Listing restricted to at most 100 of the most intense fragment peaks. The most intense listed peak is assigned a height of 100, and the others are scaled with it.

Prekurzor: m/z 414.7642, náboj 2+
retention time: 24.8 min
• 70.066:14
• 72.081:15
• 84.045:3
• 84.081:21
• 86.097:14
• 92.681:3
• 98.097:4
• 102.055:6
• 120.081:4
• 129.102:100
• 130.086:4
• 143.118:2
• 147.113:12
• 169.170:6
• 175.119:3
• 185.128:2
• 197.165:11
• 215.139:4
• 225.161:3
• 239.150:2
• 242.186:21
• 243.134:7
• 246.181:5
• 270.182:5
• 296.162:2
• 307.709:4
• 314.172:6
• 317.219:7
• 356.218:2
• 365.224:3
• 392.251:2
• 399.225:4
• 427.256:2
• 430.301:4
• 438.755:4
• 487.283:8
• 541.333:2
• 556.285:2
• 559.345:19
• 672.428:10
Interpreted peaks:
| m/z | ion |
|---|---|
| 129.102 | a(1) |
| 84.081 | Imm-K-NH3 |
| 242.186 | a(2) |
| 559.345 | y(5) |
| 72.081 | Imm-V |
| 86.097 | Imm-L/I |
| 147.113 | y(1) |
| 672.428 | y(6) |
| 243.134 | int(IE) |
| 317.219 | y(3) |
| 102.055 | Imm-E |
| 314.172 | int(EIA) |
| 246.181 | y(2) |
| 270.182 | b(2) |
| 430.301 | y(4) |
| 130.086 | y(1)-NH3 |
| 215.139 | int(IE-CO) |
| 399.225 | b(3) |
| 84.045 | Imm-E-H2O |
| 296.162 | int(EIA-H2O) |
| 427.256 | int(IEIA) |
| 356.218 | int(IEI) |
| 541.333 | y(5)-H2O |
| 185.128 | int(IA) |
Likeliest peptide: (+57.02)-VIEIAVK (likely, 70%); alternatively anything else (long shot, 30%)

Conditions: Sample details: method: data-dependent acquisition. Digest: trypsin. Fragmented using HCD.